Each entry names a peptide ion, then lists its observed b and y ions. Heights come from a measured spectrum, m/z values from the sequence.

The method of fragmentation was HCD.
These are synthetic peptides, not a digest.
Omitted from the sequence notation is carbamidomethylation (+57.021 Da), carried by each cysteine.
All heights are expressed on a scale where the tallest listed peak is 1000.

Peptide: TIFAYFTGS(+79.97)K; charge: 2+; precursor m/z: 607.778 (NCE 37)
147.113   310 <y_1>
215.139   1000 <b_2>
314.111   70 <y_2>
362.207   220 <b_3>
472.180   150 <y_4>
619.249   210 <y_5>
782.312   250 <y_6>
853.349   150 <y_7>
1000.418   280 <y_8>

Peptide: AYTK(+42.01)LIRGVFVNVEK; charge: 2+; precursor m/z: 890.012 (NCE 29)
147.113   840 <y_1>
235.108   140 <b_2>
276.155   1000 <y_2>
375.224   590 <y_3>
489.267   970 <y_4>
522.814   160 <b_9 2+>
588.335   420 <y_5>
596.348   660 <b_10 2+>
619.345   150 <b_5>
645.882   190 <b_11 2+>
735.404   430 <y_6>
752.438   220 <b_13 2+>
772.962   240 <y_13 2+>
888.530   180 <b_7>
891.493   150 <y_8>
1044.620   720 <b_9>
1191.688   700 <b_10>
1290.757   850 <b_11>
1404.800   700 <b_12>
1632.911   240 <b_14>

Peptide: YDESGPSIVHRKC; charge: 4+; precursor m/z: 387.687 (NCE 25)
179.048   80 <y_1>
279.098   190 <b_2>
300.655   130 <y_4 2+>
307.143   30 <y_2>
332.852   640 <y_8 3+>
350.190   320 <y_5 2+>
351.859   40 <y_9 3+>
406.732   240 <y_6 2+>
408.140   100 <b_3>
450.248   1000 <y_7 2+>
463.245   70 <y_3>
495.172   70 <b_4>
498.774   530 <y_8 2+>
527.285   120 <y_9 2+>
552.194   100 <b_5>
570.801   170 <y_10 2+>
600.303   190 <y_4>
699.372   160 <y_5>
812.456   30 <y_6>
899.488   20 <y_7>

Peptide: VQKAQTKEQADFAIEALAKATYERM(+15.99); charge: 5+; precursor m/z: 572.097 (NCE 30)
166.053   110 <y_1>
228.134   220 <b_2>
307.634   10 <y_4 2+>
322.154   40 <y_2>
356.229   20 <b_3>
366.859   20 <y_9 3+>
409.882   110 <b_11 3+>
427.266   60 <b_4>
451.197   60 <y_3>
457.724   120 <y_7 2+>
458.905   50 <b_12 3+>
471.247   30 <y_12 3+>
482.584   40 <b_13 3+>
493.242   240 <y_8 2+>
521.288   20 <b_9 2+>
549.784   240 <y_9 2+>
555.325   60 <b_5>
556.807   70 <b_10 2+>
585.303   620 <y_10 2+>
614.320   360 <b_11 2+>
649.824   1000 <y_11 2+>
656.373   40 <b_6>
687.854   250 <b_12 2+>
706.366   330 <y_12 2+>
715.308   130 <y_5>
723.373   390 <b_13 2+>
741.885   100 <y_13 2+>
779.915   60 <b_14 2+>
784.468   10 <b_7>
786.345   220 <y_6>
815.419   20 <y_14 2+>
844.436   20 <b_15 2+>
914.440   80 <y_7>
985.477   60 <y_8>
1098.561   10 <y_9>

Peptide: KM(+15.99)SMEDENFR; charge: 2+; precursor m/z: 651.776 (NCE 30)
175.119   99 <y_1>
276.138   197 <b_2>
322.187   42 <y_2>
363.170   28 <b_3>
436.230   113 <y_3>
494.210   28 <b_4>
565.273   324 <y_4>
587.729   99 <y_9 2+>
623.253   42 <b_5>
680.300   211 <y_5>
738.280   70 <b_6>
809.342   268 <y_6>
867.322   14 <b_7>
940.383   225 <y_7>
981.365   28 <b_8>
1027.415   1000 <y_8>
1174.450   352 <y_9>

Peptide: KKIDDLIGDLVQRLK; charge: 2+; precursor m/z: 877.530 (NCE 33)
147.113   202 <y_1>
257.197   298 <b_2>
416.298   143 <y_3>
485.308   262 <b_4>
544.357   131 <y_4>
600.335   274 <b_5>
643.425   143 <y_5>
713.419   310 <b_6>
747.936   107 <b_13 2+>
749.435   322 <y_13 2+>
756.509   536 <y_6>
804.478   202 <b_14 2+>
813.483   702 <y_14 2+>
826.503   369 <b_7>
871.536   107 <y_7>
883.525   71 <b_8>
928.557   1000 <y_8>
998.552   214 <b_9>
1041.641   572 <y_9>
1154.726   405 <y_10>
1269.753   393 <y_11>
1384.779   488 <y_12>
1497.864   464 <y_13>

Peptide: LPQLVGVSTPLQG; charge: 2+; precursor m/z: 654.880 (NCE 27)
204.098   960 <y_2>
211.144   230 <b_2>
339.203   1000 <b_3>
414.235   890 <y_4>
452.287   130 <b_4>
515.282   100 <y_5>
551.355   290 <b_5>
602.314   170 <y_6>
608.377   240 <b_6>
707.445   530 <b_7>
794.477   120 <b_8>
895.525   500 <b_9>
1105.662   410 <b_11>

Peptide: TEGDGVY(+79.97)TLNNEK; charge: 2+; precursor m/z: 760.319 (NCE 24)
147.113   50 <y_1>
231.098   420 <b_2>
276.155   20 <y_2>
288.119   90 <b_3>
390.198   70 <y_3>
403.146   280 <b_4>
460.167   40 <b_5>
504.241   170 <y_4>
530.739   40 <y_8 2+>
559.236   260 <b_6>
616.763   40 <y_10 2+>
617.325   100 <y_5>
645.274   580 <y_11 2+>
709.795   110 <y_12 2+>
718.373   210 <y_6>
802.266   80 <b_7>
961.403   1000 <y_7>
1016.397   30 <b_9>
1060.471   140 <y_8>
1117.493   460 <y_9>
1130.440   20 <b_10>
1232.520   120 <y_10>
1244.483   10 <b_11>
1289.541   540 <y_11>
1373.526   40 <b_12>

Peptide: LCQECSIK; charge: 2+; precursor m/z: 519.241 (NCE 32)
147.113   180 <y_1>
260.197   60 <y_2>
274.122   400 <b_2>
347.229   130 <y_3>
402.181   20 <b_3>
462.699   460 <y_7 2+>
507.260   250 <y_4>
531.223   20 <b_4>
636.302   410 <y_5>
764.361   1000 <y_6>
778.286   20 <b_6>
924.391   700 <y_7>

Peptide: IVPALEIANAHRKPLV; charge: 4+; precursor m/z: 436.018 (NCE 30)
118.086   20 <y_1>
213.160   320 <b_2>
231.170   20 <y_2>
310.213   90 <b_3>
328.223   160 <y_3>
335.870   10 <y_9 3+>
373.565   20 <y_10 3+>
375.243   60 <y_6 2+>
381.250   220 <b_4>
410.761   90 <y_7 2+>
454.273   40 <y_12 3+>
456.318   50 <y_4>
467.783   300 <y_8 2+>
471.949   20 <b_13 3+>
477.953   10 <y_13 3+>
494.334   100 <b_5>
503.301   1000 <y_9 2+>
504.300   160 <b_14 3+>
510.303   610 <y_14 3+>
543.326   20 <y_15 3+>
559.843   680 <y_10 2+>
612.419   80 <y_5>
623.376   70 <b_6>
624.365   360 <y_11 2+>
680.907   340 <y_12 2+>
707.420   30 <b_13 2+>
716.425   320 <y_13 2+>
749.478   90 <y_6>
764.952   10 <y_14 2+>
820.515   50 <y_7>
934.558   50 <y_8>
1005.595   40 <y_9>
1118.679   10 <y_10>

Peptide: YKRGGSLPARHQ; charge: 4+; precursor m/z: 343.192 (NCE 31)
147.076   310 <y_1>
256.140   20 <y_4 2+>
284.135   110 <y_2>
304.667   600 <y_5 2+>
308.167   40 <y_9 3+>
360.200   60 <y_10 3+>
362.877   130 <b_10 3+>
381.716   170 <b_7 2+>
402.899   230 <y_11 3+>
408.563   50 <b_11 3+>
430.243   30 <b_8 2+>
440.236   120 <y_3>
465.761   20 <b_9 2+>
511.274   390 <y_4>
543.812   180 <b_10 2+>
562.310   60 <b_5>
608.326   1000 <y_5>
649.342   110 <b_6>
762.426   90 <b_7>
930.516   20 <b_9>

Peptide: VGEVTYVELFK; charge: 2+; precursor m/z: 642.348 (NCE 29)
147.113   60 <y_1>
157.097   300 <b_2>
286.140   710 <b_3>
294.181   100 <y_2>
385.208   110 <b_4>
407.265   80 <y_3>
450.247   20 <y_7 2+>
486.256   30 <b_5>
499.781   10 <y_8 2+>
536.308   140 <y_4>
635.376   220 <y_5>
649.319   10 <b_6>
798.440   390 <y_6>
899.487   1000 <y_7>
998.556   400 <y_8>
1127.598   130 <y_9>
1184.620   450 <y_10>

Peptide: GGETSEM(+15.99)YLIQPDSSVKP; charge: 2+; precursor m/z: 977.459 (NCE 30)
115.050   40 <b_2>
116.071   20 <y_1>
244.093   100 <b_3>
244.166   370 <y_2>
345.140   110 <b_4>
517.298   110 <y_5>
561.215   50 <b_6>
708.250   60 <b_7>
729.378   1000 <y_7>
857.436   220 <y_8>
871.314   90 <b_8>
970.520   300 <y_9>
984.398   150 <b_9>
1083.604   160 <y_10>
1097.482   110 <b_10>
1225.541   70 <b_11>
1246.668   140 <y_11>
1393.703   90 <y_12>
1609.778   40 <y_14>